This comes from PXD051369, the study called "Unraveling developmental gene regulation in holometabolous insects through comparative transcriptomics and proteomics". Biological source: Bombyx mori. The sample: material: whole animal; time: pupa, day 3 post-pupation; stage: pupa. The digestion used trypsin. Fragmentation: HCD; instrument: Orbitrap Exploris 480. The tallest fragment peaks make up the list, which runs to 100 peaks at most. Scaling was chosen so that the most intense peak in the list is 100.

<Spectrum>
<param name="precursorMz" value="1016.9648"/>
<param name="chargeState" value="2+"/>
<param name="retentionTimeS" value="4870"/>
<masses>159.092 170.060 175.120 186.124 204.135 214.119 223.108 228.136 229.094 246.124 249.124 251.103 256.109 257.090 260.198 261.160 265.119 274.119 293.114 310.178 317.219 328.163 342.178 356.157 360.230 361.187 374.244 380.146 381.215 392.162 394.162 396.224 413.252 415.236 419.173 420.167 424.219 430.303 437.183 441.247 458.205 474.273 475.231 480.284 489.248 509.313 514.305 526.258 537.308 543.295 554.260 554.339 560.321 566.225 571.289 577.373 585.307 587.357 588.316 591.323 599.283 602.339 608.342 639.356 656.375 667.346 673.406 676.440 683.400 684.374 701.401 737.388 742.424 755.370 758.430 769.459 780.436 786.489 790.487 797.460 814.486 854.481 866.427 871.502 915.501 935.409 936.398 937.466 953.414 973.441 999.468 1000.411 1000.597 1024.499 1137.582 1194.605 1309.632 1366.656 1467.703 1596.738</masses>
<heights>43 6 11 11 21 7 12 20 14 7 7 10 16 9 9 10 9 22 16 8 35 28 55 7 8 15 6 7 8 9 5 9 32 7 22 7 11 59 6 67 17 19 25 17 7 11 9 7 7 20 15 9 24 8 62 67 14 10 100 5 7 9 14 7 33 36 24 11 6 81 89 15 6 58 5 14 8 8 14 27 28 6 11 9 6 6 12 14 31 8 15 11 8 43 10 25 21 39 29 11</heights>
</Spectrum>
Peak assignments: 1024.50 = y9 | 159.09 = W immonium | 1366.66 = y13 | 1467.70 = y14 | 1194.61 = y11 | 419.17 = b3-H2O | 274.12 = b2 | 1309.63 = y12 | 480.28 = y4 | 256.11 = b2-H2O | 737.39 = y6 | 937.47 = y8 | 608.34 = y5 | 866.43 = y7 | 1596.74 = y15 | 1137.58 = y10 | 260.20 = y2 | 566.23 = b4 | 246.12 = a2 | 437.18 = b3
Top candidate: WSYETGN[Deamidated]GISAEEQGYIK (98%)
Formula: C90H129N21O33
Theoretical neutral mass: 2031.9062 Da
Protein match: Cuticle protein (bmwcp9, Q9BPR1)
Position in protein: 79-96
Stretches of unproven order: W1-S2, G15-Y16, I17-K18